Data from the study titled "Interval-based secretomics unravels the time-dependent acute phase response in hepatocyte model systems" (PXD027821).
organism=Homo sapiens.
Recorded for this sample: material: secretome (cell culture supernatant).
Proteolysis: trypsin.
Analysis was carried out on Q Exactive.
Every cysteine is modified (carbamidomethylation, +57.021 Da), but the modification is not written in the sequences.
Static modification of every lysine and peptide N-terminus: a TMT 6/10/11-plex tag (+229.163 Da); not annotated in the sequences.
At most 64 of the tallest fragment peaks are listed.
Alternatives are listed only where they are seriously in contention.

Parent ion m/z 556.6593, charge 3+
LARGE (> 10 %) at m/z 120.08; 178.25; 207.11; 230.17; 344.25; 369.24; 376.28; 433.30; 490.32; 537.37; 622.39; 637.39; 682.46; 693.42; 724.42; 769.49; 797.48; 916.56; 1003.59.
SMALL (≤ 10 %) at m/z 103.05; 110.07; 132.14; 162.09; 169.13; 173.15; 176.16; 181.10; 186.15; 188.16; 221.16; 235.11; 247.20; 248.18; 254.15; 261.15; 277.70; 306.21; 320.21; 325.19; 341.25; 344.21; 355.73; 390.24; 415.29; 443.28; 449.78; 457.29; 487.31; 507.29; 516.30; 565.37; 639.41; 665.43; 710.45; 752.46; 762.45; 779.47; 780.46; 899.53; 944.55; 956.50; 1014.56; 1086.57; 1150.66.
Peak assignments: 376.28 [y1 +K], 433.30 [y2 +G], 490.32 [y3 +G], 637.39 [y4 +F], 724.42 [y5 +S], 1086.57 [y9], 639.41 [b4], 320.21 [b4 2+], 710.45 [b5 +A], 355.73 [b5 2+], 797.48 [b6 +S], 944.55 [b7 +F], 516.30 [b8 2+ +S], 415.29 [y2-H2O], 565.37 [b3-NH3], 622.39 [b4-NH3], 693.42 [b5-NH3], 779.47 [b6-H2O], 780.46 [b6-NH3], 390.24 [b6-H2O 2+], 1014.56 [b8-NH3], 507.29 [b8-H2O 2+], 682.46 [a5], 769.49 [a6], 916.56 [a7], 207.11 [int(SF-CO)], 235.11 [int(SF)], 254.15 [int(PVG)], 325.19 [int(PVGA)], 120.08 [imm(F)], 230.17 [cleaved tag]
Ranked matches:
  RPVGASFSFGGK | 99%
Modified residues: only the fixed ones
Chemical formula: C71[13C]8H124N18[15N]2O19
Precursor error: +0.0 ppm
Explained intensity: 69%
Bond coverage: 9 of 11
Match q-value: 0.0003
From protein: Protein transport protein Sec31A (SEC31A, O94979)
Position in protein: 392-403
Organism: Homo sapiens
Precursor neutral mass: 1666.956 Da